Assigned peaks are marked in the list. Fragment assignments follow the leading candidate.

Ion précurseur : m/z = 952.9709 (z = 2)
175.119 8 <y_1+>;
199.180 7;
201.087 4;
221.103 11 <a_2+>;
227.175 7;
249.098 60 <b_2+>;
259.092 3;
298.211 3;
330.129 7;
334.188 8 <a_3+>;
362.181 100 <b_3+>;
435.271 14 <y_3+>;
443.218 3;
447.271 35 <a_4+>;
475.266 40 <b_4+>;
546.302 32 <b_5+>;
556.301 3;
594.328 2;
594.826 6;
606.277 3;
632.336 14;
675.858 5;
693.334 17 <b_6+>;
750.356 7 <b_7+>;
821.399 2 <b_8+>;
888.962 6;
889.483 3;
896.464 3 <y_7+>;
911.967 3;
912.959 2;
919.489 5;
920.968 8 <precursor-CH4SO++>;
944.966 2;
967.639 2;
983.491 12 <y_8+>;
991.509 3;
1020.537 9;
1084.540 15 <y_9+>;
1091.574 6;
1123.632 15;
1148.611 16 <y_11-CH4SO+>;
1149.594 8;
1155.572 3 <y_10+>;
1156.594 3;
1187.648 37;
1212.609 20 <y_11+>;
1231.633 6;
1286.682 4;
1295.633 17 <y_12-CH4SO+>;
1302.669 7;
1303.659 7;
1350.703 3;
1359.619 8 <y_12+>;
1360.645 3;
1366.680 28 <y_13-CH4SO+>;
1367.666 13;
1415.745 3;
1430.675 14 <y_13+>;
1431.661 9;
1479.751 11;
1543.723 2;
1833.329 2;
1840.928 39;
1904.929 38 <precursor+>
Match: (-17.03)-QHLIAM(+15.99)GATSSM(+15.99)NIFLR
Confidence in the match: very strong
Modifications: cyclisation to pyroglutamate on the N-terminus, oxidation on M6 and oxidation on M12 | Elemental formula: C82H133N23O25S2 | Monoisotopic mass: 1903.9284 Da | Error: -0.6 ppm | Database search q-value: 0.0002 | Species: Drosophila melanogaster | Neutral mass: 1903.927 Da | Order not fixed by the main ion series: Q1-H2, S11-I14, F15-L16
Probable second peptide in the scan: LLAEEYPVM(+15.99)LVGNVGTGK, 2+, precursor 953.50. Ions: b_2+ 227.18, b_3+ 298.21, y_7+ 632.34, y_12+ 1187.65, y_13+ 1350.70, y_14+ 1479.75

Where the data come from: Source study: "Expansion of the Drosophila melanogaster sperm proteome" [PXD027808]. Species of origin: Drosophila melanogaster. Conditions of this sample: strain: w1118; material: sperm from seminal vesicles; time: 7 days old; medium: cornmeal medium. Proteins were proteolysed with trypsin. Mass spectrometer used: Q Exactive.